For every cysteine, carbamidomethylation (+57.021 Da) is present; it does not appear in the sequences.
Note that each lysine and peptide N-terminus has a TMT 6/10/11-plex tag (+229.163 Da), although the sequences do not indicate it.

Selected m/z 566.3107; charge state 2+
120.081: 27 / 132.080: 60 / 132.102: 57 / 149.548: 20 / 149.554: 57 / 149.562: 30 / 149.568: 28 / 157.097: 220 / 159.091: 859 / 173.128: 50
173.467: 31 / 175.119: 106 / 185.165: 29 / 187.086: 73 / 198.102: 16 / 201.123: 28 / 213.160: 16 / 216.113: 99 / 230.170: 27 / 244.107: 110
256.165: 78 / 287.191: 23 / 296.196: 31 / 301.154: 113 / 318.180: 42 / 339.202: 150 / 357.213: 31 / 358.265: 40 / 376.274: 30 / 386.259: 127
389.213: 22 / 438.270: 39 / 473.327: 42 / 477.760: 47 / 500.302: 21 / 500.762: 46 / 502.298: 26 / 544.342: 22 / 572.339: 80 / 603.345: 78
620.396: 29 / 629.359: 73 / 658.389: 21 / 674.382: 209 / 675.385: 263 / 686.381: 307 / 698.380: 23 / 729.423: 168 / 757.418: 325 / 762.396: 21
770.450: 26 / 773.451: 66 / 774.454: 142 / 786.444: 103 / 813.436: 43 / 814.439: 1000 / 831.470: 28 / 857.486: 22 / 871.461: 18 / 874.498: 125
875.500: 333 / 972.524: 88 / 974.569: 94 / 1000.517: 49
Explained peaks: 132.10 = y1 +I | 318.18 = y2 +W | 287.19 = b1 +G | 386.26 = b2 +V | 572.34 = b3 +W | 629.36 = b4 +G | 686.38 = b5 +G | 757.42 = b6 +A | 814.44 = b7 +G | 1000.52 = b8 +W | 358.27 = a2 | 544.34 = a3 | 658.39 = a5 | 729.42 = a6 | 786.44 = a7 | 972.52 = a8 | 216.11 = WG-CO internal | 244.11 = WG internal | 159.09 = immonium W | 230.17 = intact tag
Proposed sequence: GVWGGAGWI
Match probability: 0.99
Chemical formula: C52[13C]4H79N12[15N]O12 | Monoisotopic mass: 1130.6076 Da | Mass error: -0.6 ppm | Bonds covered: 8 of 8 | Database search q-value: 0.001 | From protein: Histone H3-like centromeric protein CSE4 (CTHT_0023890, G0S530) | Residues: 155-163 | Taxon: Chaetomium thermophilum | Residues the ladder does not order: none

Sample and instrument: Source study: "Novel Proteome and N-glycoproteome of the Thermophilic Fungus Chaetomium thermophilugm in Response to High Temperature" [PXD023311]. The biological material was derived from Thermochaetoides thermophila. Sample conditions: strain: CGMCC 3.17990; material: mycelium; medium: CCM medium; time: 3 days growth; temperature: 30, 50 and 55 °C mixed in one TMT set; fraction: 2. Protease used: trypsin. Data were collected with HCD fragmentation on Q Exactive Plus.